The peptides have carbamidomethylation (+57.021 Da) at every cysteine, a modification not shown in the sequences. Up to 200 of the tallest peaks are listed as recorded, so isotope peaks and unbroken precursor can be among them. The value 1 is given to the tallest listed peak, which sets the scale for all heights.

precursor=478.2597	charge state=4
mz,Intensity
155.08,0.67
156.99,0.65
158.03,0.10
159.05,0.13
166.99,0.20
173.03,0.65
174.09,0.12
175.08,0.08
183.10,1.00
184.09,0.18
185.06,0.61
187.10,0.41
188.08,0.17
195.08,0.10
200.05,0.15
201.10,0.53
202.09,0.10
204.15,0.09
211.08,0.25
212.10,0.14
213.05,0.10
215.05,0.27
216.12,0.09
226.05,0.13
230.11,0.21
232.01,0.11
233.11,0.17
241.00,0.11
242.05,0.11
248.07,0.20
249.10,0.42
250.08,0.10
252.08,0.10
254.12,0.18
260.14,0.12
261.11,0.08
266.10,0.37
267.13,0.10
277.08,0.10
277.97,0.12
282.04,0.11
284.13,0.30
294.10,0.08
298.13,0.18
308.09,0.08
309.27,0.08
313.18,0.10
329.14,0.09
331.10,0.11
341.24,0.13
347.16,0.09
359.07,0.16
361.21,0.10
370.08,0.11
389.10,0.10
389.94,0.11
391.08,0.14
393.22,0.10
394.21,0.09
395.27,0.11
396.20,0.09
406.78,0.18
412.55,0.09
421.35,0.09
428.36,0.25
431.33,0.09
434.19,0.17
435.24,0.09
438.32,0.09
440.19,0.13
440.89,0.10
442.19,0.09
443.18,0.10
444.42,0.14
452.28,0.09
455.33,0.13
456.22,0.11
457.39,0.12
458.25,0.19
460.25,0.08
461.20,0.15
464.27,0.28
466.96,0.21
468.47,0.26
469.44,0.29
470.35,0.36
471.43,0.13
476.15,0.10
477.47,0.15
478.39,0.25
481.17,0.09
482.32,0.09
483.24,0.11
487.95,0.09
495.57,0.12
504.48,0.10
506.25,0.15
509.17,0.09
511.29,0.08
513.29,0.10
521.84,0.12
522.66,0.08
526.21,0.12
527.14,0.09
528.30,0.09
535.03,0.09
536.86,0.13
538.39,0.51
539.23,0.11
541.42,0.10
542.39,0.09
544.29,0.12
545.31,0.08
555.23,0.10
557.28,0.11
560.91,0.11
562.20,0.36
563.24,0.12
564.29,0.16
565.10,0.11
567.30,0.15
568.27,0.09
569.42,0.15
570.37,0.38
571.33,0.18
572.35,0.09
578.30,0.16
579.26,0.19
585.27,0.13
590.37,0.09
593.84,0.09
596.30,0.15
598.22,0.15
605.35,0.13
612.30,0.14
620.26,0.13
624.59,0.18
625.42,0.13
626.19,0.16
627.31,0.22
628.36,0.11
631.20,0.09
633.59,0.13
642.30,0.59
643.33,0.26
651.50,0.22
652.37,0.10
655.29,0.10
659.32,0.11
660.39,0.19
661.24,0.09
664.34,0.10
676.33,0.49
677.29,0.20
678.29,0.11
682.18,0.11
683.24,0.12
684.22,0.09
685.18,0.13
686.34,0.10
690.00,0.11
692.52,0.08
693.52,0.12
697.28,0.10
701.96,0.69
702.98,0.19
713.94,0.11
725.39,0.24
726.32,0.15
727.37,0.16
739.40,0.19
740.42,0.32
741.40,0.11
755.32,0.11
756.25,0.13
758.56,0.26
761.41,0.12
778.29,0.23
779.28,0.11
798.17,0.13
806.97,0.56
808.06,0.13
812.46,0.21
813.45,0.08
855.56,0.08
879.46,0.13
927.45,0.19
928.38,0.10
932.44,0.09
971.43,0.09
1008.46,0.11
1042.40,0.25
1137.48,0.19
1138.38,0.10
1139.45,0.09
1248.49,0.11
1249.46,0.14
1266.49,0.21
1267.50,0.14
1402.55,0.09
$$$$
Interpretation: ISPPIK[Label:13C(6)15N(2)]EEETK[Label:13C(6)15N(2)]GDSVEK[Label:13C(6)15N(2)]
Confidence in the match: 0.99
Molecular formula: C63[13C]18H136N14[15N]6O31; Intensity explained: 25%; Bonds covered: 13 of 16; Protein match: Zinc finger CCCH domain-containing protein 14 (ZC3H14, Q6PJT7); Position in protein: 408-424; Organism: Homo sapiens; Neutral mass: 1909.010 Da; Residues the ladder does not order: I1-S2, T10-K11, S14-V15
Fragment assignments:
155.08,y1
284.13,y2
470.35,y4
585.27,y5
642.30,y6
879.46,y8
440.19,y8++
1008.46,y9
1137.48,y10
569.42,y10++
1266.49,y11
701.96,y12++
758.56,y13++
806.97,y14++
538.39,y14+++
855.56,y15++
201.10,b2
298.13,b3
395.27,b4
266.10,y2-H2O
183.10,b2-H2O
173.03,a2
471.43,y4 iso1
643.33,y6 iso1
1138.38,y10 iso1
1267.50,y11 iso1

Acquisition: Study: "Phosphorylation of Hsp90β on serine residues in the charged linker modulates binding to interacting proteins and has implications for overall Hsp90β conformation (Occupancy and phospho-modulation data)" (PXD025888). Taxonomy: Homo sapiens. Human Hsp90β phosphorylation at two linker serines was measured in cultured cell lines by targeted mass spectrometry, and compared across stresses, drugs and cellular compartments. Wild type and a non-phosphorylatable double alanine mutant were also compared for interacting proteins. MS instrument: Orbitrap Fusion. MS2 resolution: low (0.5 m/z tolerance).